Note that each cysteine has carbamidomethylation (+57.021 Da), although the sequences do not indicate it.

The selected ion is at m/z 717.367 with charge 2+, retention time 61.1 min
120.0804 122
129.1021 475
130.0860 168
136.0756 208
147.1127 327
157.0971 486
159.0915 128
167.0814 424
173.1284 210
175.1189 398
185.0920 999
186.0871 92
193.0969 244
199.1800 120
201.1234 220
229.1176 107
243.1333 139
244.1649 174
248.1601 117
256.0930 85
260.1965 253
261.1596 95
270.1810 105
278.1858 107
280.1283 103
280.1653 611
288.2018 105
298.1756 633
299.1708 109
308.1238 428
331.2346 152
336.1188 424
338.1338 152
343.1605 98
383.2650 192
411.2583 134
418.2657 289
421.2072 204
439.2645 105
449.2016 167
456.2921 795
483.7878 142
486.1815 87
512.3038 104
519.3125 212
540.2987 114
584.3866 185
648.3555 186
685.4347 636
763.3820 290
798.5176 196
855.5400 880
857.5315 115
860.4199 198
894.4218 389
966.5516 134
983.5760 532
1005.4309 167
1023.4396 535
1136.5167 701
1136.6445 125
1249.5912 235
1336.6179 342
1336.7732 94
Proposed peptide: PSILEMDETSALK 99%
Modified residues: none | Theoretical neutral mass: 1432.7119 Da | Source protein: Integrin alpha-4 (ITGA4, P13612) | Protein positions: 923-935 | Neutral mass: 1432.719 Da | Order taken from the database: P1-S2
Marked peaks: 147.1127: y1, 260.1965: y2, 331.2346: y3, 418.2657: y4, 519.3125: y5, 648.3555: y6, 763.3820: y7, 894.4218: y8, 185.0920: b2, 298.1756: b3, 411.2583: b4, 540.2987: b5, 129.1021: y1-H2O, 130.0860: y1-NH3, 167.0814: b2-H2O, 280.1653: b3-H2O, 157.0971: a2, 270.1810: a3, 383.2650: a4, 512.3038: a5

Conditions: Species: Homo sapiens. Sample details: clinical group: histologically normal; time: adult; material: CD8+ T cells; extract: basic reversed-phase peptide fractionation; method: basic reversed-phase fractionation, LTQ Orbitrap Elite; fraction: 05. Digestion protease: trypsin. The method of fragmentation was HCD.